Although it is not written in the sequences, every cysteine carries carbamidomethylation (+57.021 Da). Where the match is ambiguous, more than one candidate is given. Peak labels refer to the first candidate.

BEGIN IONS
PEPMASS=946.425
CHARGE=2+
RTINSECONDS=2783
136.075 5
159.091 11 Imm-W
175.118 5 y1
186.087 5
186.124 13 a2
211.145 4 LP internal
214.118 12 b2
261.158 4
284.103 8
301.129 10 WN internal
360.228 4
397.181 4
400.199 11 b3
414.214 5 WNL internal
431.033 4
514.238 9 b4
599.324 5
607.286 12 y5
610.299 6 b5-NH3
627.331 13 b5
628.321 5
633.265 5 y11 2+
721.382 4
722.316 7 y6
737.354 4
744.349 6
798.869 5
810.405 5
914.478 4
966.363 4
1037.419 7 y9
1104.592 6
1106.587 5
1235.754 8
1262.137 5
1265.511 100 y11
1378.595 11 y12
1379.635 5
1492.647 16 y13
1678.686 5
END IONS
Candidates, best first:
* NVWNLPMAEDDMETAR - 99%
Chemical formula: C79H122N22O28S2; Share of listed intensity explained: 70%; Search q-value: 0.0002; Protein: Alcohol dehydrogenase, iron-dependent (ANACAC_01371, B0MCS9); Protein positions: 310-325; Organism: Anaerostipes caccae

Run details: Species listed for the study: Anaerostipes caccae and Pseudoramibacter alactolyticus. Sample conditions: material: cells; time: mid-exponential phase. The proteins underwent trypsin digestion. The mass spectrometer used was Q Exactive, with HCD as the fragmentation method.